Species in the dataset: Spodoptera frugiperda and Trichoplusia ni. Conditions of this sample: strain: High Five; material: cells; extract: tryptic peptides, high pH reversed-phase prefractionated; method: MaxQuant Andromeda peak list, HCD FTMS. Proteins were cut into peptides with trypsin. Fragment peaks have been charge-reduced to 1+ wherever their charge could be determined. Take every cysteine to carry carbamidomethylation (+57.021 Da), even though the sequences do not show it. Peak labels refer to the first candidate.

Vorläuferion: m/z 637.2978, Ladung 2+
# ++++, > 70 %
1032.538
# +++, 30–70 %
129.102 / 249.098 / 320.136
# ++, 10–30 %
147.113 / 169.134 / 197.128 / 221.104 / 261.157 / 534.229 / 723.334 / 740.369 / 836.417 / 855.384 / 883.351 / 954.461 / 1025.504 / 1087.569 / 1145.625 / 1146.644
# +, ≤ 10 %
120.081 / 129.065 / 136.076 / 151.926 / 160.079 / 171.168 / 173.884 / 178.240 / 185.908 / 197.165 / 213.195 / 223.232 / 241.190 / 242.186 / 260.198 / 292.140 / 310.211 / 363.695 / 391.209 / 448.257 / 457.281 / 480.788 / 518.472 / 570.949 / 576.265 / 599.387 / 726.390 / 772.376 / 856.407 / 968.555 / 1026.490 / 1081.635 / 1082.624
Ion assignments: 147.113 is y1; 260.198 is y2; 448.257 is y4; 740.369 is y6; 855.384 is y7; 954.461 is y8; 1025.504 is y9; 249.098 is b2; 320.136 is b3; 534.229 is b5; 883.351 is b8; 129.102 is y1-H2O; 242.186 is y2-H2O; 723.334 is y6-NH3; 221.104 is a2; 292.140 is a3; 136.076 is Imm-Y
Peptide matches:
  [Gln->pyro-Glu]-QHAVDYEGMLK	99%
Precursor mass error: +0.1 ppm
Explained intensity: 51%
Backbone bonds with an ion: 8 of 10
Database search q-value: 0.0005
Protein: Splicing factor YJU2 (LOC113508139, A0A7E5X164)
Species: Trichoplusia ni
Residues whose order the peaks leave open: Q1-H2, Y6-E7